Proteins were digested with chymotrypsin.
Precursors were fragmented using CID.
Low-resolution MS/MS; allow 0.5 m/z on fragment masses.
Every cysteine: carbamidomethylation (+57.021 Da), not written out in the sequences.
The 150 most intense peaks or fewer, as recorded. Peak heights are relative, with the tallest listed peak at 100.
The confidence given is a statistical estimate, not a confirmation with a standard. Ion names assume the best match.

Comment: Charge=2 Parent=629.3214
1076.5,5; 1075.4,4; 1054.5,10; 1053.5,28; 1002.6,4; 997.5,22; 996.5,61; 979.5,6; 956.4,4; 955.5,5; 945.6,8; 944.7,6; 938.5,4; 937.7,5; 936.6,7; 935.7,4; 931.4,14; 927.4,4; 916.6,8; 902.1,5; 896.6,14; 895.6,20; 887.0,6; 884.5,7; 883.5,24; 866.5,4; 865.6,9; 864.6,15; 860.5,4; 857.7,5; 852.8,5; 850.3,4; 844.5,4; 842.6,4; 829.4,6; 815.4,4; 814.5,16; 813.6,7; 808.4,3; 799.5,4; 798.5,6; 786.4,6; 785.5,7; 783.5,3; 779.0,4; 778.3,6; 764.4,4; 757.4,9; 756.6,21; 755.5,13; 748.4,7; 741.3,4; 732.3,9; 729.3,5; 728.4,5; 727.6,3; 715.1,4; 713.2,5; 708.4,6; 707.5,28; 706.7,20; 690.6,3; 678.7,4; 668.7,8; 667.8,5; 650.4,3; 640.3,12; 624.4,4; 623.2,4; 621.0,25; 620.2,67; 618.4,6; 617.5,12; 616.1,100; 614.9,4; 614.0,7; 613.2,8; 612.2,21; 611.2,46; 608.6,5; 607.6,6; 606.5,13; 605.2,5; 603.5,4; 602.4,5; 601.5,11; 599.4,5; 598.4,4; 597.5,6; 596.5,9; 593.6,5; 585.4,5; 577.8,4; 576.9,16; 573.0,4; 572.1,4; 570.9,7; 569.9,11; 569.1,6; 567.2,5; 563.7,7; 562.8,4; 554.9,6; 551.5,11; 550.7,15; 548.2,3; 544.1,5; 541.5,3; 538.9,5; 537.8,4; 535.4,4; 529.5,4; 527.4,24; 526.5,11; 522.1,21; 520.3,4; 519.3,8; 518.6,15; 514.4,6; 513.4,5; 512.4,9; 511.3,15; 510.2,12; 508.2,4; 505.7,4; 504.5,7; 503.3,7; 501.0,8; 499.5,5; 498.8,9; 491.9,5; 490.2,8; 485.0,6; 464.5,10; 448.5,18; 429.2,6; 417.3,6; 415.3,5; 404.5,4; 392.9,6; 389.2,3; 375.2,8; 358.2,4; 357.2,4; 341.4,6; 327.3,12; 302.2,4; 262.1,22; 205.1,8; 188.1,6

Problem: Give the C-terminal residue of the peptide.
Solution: Tryptophan, symbol W.

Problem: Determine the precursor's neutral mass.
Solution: The value is 1256.628 Da, the product of (m/z − 1.00728) and 2.

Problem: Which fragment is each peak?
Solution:
y1 205.1
y2 262.1
y3 375.2
y4 503.3
y6 732.3
y8 931.4
b3 327.3
b5 526.5
b6 640.3
b7 755.5
b8 883.5
b9 996.5
b10 1053.5
b10(2+) 527.4
y3-H2O 357.2
b9-NH3 979.5
precursor-H2O(2+) 620.2
b8 isotope 884.5
b9 isotope 997.5
b10 isotope 1054.5

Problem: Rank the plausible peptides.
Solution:
  GIRAQNDQLGW: 99%

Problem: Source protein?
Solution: Hyaluronidase-1 (HYAL1, Q12794), residues 224 to 234.

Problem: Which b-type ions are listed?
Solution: b3, b5, b6, b7, b8, b9 and b10.